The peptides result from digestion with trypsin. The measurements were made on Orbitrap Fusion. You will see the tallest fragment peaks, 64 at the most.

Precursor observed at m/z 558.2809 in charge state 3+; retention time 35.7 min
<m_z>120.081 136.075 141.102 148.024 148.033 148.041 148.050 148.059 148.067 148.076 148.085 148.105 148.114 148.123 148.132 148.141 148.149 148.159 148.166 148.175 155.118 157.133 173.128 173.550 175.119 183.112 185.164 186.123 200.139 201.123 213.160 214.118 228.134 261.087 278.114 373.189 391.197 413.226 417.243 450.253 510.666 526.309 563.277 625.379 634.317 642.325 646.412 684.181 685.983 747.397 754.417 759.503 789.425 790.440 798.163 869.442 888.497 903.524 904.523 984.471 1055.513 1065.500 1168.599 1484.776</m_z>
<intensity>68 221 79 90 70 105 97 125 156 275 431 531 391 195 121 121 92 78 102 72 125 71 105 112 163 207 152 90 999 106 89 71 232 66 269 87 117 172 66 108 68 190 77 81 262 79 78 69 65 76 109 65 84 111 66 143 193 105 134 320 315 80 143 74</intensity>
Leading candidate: NIYNLADDEVLTHR
Chance of being right: 0.99
Modified residues: none; Formula: C72H113N21O25; Matched intensity: 34%; Backbone bonds with an ion: 11 of 13; Order not fixed by the main ion series: N1-I2, T12-H13
Assigned peaks:
ion	m/z
y1	175.119
y3	413.226
y4	526.309
y5	625.379
y6	754.417
y7	869.442
y8	984.471
y9	1055.513
y10	1168.599
b2	228.134
b3	391.197
b3-18	373.189
a2	200.139
immonium Y	136.075